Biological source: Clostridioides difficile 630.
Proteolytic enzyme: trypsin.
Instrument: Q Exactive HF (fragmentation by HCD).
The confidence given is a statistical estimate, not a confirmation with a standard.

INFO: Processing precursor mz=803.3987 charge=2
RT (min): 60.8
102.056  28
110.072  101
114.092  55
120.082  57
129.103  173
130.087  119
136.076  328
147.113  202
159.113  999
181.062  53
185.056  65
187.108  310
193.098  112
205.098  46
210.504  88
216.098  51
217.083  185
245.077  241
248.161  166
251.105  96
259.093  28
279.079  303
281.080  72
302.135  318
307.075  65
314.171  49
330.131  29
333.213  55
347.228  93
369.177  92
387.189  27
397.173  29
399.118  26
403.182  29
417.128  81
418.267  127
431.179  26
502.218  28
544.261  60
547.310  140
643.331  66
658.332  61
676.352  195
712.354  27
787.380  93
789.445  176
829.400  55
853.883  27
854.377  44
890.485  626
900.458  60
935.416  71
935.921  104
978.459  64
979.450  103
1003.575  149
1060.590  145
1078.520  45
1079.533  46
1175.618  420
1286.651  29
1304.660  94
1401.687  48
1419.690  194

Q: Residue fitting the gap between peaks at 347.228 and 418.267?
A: Gap of 71.039 observed, consistent with residue mass 71.037 for alanine (A).

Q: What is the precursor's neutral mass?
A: Take the m/z, subtract 1.00728, multiply what remains by 2, and you get 1604.783 Da.

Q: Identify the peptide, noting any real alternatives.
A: SVDEN[+0.9840]GITLEEAVTK [confident, 99%]

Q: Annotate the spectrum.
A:
102.06	imm(E)
129.10	y1-H2O
130.09	y1-NH3
147.11	y1
159.11	a2
187.11	b2
217.08	internal-DE-CO
245.08	internal-DE
248.16	y2
259.09	internal-EE
302.14	b3
330.13	internal-EEA
347.23	y3
387.19	internal-N[+0.9840]GIT
403.18	a4
417.13	internal-DEN[+0.9840]G
418.27	y4
431.18	b4
547.31	y5
676.35	y6
890.49	y8
1003.58	y9
1060.59	y10
1175.62	y11
1286.65	y12-H2O
1304.66	y12
1401.69	y13-H2O
1419.69	y13

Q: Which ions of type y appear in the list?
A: y1, y2, y3, y4, y5, y6, y8, y9, y10, y11, y12 and y13.

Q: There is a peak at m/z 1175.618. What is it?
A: The m/z 1175.618 peak is y11, meaning the last 11 residues (NGITLEEAVTK), charge 1+.